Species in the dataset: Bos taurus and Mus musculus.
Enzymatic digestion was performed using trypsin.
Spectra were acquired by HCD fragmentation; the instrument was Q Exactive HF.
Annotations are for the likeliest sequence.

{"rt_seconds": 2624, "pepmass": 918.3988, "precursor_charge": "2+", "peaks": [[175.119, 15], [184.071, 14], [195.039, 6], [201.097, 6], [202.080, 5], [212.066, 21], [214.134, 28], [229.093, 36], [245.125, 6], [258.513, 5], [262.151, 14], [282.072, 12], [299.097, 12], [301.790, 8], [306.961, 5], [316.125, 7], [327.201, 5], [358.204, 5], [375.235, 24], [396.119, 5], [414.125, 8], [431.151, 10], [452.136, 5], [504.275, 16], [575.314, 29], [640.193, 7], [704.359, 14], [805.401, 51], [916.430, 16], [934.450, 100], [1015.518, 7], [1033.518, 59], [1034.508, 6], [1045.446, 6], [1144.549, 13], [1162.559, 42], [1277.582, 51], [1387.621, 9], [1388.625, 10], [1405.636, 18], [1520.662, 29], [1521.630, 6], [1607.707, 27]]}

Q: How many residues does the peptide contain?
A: 16 residues in total.

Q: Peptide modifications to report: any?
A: No, nothing to report.

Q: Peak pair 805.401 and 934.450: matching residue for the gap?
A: The residue matching the gap of 129.049 is glutamate (E), residue mass 129.043.

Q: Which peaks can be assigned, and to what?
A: 175.119 y1, 201.097 a2, 212.066 b2-NH3, 229.093 b2, 245.125 y2-NH3, 262.151 y2, 299.097 b3-NH3, 316.125 b3, 358.204 y3-NH3, 375.235 y3, 414.125 b4-NH3, 431.151 b4, 504.275 y4, 575.314 y5, 704.359 y6, 805.401 y7, 916.430 y8-H2O, 934.450 y8, 1015.518 y9-H2O, 1033.518 y9, 1144.549 y10-H2O, 1162.559 y10, 1277.582 y11, 1387.621 y12-H2O, 1388.625 y12-NH3, 1405.636 y12, 1520.662 y13, 1607.707 y14

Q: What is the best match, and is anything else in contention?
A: NNSDQDEVETEAELSR, 99%

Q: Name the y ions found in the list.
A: y1, y2, y3, y4, y5, y6, y7, y8, y9, y10, y11, y12, y13 and y14.

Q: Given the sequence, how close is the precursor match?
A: Since the calculated m/z is 918.3981, the error works out to +0.7 ppm.

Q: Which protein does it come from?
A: Nucleoredoxin-like protein 1 (Nxnl1, Q8VC33, Mus musculus), residues 13 to 28.

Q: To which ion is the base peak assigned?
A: Peak at m/z 934.450, assigned y8: the last 8 residues (ETEAELSR), charge 1+.